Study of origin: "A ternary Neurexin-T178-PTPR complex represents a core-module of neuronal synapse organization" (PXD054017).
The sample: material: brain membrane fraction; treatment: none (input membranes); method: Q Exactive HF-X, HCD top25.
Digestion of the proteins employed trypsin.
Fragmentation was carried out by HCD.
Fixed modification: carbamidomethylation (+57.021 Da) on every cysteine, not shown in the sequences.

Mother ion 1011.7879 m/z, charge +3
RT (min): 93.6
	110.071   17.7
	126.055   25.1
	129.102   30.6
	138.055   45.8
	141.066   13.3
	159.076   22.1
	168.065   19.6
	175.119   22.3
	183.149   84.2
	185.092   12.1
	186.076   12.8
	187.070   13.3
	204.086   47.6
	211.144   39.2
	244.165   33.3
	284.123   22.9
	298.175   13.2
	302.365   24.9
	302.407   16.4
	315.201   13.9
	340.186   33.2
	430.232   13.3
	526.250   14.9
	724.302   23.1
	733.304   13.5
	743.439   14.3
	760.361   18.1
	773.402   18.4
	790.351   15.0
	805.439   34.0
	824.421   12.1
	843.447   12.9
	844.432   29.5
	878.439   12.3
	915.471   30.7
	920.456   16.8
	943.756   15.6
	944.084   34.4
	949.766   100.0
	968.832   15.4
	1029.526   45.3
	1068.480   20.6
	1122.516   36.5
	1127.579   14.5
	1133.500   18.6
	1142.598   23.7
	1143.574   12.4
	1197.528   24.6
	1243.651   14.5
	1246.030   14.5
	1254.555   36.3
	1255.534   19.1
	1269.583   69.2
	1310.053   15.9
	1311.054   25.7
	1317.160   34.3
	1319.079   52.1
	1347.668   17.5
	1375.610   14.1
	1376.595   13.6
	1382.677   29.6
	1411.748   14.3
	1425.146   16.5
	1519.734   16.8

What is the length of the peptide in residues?
26 amino acid residues.

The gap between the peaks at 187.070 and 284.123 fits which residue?
Between the peaks lies a gap of 97.053, matching proline (P), for which the residue mass is 97.053.

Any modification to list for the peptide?
Modifications to report: none.

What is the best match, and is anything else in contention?
GEPIENEEEDDEKHIFSDDSSELTIR (prob. 99%)

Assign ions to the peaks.
110.071 → imm H
159.076 → a2
175.119 → y1
187.070 → b2
284.123 → b3
340.186 → int. EPI
526.250 → b5
760.361 → y13++
805.439 → y7
824.421 → y14++
920.456 → y8
949.766 → y24+++
1068.480 → y18++
1122.516 → y10
1197.528 → y20++
1246.030 → y21-NH3++
1254.555 → y21++
1269.583 → y11
1310.053 → y22-H2O++
1319.079 → y22++
1375.610 → y23++
1382.677 → y12
1519.734 → y13